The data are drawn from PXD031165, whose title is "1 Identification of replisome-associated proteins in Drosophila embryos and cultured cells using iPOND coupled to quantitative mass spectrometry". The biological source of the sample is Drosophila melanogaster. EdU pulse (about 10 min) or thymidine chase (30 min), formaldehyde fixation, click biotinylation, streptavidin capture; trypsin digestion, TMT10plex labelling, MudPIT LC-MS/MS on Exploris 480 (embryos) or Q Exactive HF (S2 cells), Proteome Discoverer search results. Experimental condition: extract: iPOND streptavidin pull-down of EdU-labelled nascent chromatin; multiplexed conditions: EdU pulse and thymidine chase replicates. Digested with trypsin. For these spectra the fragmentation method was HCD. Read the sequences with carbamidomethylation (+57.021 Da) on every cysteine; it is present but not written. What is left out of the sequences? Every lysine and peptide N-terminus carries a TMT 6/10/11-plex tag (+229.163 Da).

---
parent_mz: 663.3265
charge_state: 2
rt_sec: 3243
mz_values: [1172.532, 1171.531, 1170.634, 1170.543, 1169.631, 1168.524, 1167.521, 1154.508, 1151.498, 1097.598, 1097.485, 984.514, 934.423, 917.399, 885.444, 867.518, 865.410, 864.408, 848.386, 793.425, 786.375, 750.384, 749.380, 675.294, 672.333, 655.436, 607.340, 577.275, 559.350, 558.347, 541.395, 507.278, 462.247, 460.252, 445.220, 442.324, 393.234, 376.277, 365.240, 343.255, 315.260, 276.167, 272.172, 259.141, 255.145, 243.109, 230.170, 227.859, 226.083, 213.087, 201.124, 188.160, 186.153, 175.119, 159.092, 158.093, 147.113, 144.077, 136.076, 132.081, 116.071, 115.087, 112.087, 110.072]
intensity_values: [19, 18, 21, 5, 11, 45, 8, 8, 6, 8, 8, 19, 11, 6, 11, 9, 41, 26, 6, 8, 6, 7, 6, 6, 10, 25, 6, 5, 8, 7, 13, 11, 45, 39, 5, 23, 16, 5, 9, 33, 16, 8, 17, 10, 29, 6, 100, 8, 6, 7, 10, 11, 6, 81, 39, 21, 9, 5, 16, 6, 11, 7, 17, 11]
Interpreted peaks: y1 +R at 175.119 | y2 +T at 276.167 | y3 +W at 462.247 | y4 +D at 577.275 | b1 +Y at 393.234 | b2 +N at 507.278 | b4 +QN at 749.380 | b5 +D at 864.408 | y1-NH3 at 158.093 | y2-NH3 at 259.141 | y3-NH3 at 445.220 | a1 at 365.240 | a3 at 607.340 | imm. R-NH3 at 112.087 | imm. Y at 136.076 | imm. W at 159.092 | intact tag at 230.170
Ranked matches:
1) YNQNDWTR [confident]
Mods: only the fixed ones | Formula: C55[13C]4H85N16[15N]O18 | Mass error: +1.6 ppm | Bond coverage: 6 of 7 | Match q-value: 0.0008 | From protein: GM23292p (ND-B17, Q9V3W2) | Position in protein: 116-123 | Organism: Drosophila melanogaster